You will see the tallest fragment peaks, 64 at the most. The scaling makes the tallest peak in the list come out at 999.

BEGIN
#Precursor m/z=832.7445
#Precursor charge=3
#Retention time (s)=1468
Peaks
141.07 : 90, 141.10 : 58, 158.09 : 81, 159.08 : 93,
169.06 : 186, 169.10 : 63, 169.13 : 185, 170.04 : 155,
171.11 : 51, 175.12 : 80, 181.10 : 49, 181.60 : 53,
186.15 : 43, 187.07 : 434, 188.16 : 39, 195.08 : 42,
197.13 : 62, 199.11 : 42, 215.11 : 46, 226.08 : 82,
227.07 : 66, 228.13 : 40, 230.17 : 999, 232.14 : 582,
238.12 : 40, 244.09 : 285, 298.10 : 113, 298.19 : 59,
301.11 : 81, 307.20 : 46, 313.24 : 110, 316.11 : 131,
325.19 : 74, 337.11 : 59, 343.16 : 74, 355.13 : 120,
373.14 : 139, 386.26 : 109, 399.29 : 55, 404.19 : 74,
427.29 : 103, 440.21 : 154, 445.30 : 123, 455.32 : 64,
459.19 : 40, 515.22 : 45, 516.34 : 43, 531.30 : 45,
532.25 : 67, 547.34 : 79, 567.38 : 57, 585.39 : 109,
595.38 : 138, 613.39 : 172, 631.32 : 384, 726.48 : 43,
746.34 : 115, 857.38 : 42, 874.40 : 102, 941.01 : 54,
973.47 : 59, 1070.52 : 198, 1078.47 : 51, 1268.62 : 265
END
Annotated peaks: internal PA-CO = 141.10; y1-NH3+ = 158.09; a2+ = 159.08; b2-H2O+ = 169.06; internal PA = 169.10; internal PV-CO = 169.13; internal PT-CO = 171.11; y1+ = 175.12; internal PT-H2O = 181.10; b2+ = 187.07; internal PV = 197.13; internal PT = 199.11; y2-NH3+ = 215.11; internal EN-H2O = 226.08; internal VQ = 228.13; intact tag = 230.17; y2+ = 232.14; internal EN = 244.09; b3-H2O+ = 298.10; internal GEN = 301.11; b3+ = 316.11; internal PVQ = 325.19; internal VQD = 343.16; b4-H2O+ = 355.13; b4+ = 373.14; y4+ = 404.19; internal SK[+229.1629]-H2O = 427.29; internal PVQD = 440.21; internal SK[+229.1629] = 445.30; internal K[+229.1629]P = 455.32; y5-NH3+ = 515.22; internal ASK[+229.1629] = 516.34; y5+ = 532.25; internal PASK[+229.1629] = 613.39; y6+ = 631.32; y7+ = 746.34; y8-NH3+ = 857.38; y8+ = 874.40; y16++ = 941.01; y9+ = 973.47; y10+ = 1070.52; y12+ = 1268.62
Interpretation: [+42.0106]-SGEGENPASK[+229.1629]PTPVQDVQGDGR
Assignment confidence: 99%
Modifications: acetylation on the N-terminus and a TMT 6/10/11-plex tag on K10
Formula: C100[13C]4H167N30[15N]O40
Theoretical neutral mass: 2495.2091 Da
Explained intensity: 80%
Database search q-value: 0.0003
Neutral mass: 2495.212 Da
Residues the ladder does not order: S1-G2, E5-N6, P7-K10, P11-T12, G19-D20

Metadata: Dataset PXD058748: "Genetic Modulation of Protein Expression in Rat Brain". The sample was obtained from Rattus norvegicus. Experimental condition: material: whole brain. The proteins had been digested by trypsin. For these measurements the instrument was Orbitrap Fusion and fragmentation was done by HCD.